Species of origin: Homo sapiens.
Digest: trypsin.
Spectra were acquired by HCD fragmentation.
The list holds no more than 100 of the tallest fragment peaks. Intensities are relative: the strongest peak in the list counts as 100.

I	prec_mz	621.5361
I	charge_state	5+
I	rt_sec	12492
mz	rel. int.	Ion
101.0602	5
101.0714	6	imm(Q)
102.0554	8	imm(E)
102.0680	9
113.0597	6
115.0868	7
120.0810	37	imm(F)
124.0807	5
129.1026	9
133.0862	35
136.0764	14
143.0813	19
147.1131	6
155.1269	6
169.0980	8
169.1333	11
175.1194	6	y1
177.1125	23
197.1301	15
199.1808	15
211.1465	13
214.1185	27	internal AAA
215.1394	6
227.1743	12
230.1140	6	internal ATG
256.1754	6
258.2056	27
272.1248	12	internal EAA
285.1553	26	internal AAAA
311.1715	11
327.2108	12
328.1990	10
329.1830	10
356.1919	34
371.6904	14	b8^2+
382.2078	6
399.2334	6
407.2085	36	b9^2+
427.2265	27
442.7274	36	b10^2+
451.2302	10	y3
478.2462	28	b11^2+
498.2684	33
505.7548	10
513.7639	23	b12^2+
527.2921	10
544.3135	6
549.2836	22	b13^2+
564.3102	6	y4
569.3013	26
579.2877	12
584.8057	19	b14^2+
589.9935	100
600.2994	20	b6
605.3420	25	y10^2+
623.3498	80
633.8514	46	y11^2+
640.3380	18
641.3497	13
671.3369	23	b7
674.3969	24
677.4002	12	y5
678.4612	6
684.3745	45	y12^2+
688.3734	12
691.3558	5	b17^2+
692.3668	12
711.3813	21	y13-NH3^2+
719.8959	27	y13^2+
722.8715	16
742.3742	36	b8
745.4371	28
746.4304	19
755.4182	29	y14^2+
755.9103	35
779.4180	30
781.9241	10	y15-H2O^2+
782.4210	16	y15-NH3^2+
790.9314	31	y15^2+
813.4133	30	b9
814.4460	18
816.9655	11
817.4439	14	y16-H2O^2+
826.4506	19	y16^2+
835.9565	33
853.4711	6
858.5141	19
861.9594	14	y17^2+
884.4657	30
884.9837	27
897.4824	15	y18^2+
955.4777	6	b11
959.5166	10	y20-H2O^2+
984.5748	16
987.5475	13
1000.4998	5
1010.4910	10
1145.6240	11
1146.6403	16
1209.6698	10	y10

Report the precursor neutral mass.
Taking the proton mass 1.00728 off the m/z and then multiplying by 5 gives 3102.644 Da.

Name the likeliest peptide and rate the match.
KEEAAAAAAAAAAAAAAAAAAATGPQGLHLLFER (98%)